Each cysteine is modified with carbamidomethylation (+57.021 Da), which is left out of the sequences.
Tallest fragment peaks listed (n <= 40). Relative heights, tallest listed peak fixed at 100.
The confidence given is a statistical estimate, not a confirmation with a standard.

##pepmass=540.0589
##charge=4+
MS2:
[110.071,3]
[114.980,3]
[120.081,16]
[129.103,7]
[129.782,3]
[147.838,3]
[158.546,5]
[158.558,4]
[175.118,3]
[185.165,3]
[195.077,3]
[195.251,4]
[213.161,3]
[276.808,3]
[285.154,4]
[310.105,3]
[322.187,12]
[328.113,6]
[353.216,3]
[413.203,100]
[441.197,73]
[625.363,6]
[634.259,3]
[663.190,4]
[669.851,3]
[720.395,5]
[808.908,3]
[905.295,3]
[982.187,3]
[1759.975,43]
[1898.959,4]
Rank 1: VNAISAGPIRTLAASGIKDFR (prob. 60%)
Peak identities: y1 (175.118); y2 (322.187); y17 (1759.975); b3 (285.154); immonium F (120.081)

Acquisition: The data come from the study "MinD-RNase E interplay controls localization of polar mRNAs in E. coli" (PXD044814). The sample originates from Escherichia coli. Recorded for this sample: strain: chi1488 (minicell-producing); material: minicells (cell poles); extract: anti-GFP pull-down of MS2-GFP-bound RNA, on-bead tryptic digest. Digest: trypsin. The mass spectrometer used for acquisition was Q Exactive Plus. Peaks come from MaxQuant's processed lists, in which most multiply charged fragments are given as 1+.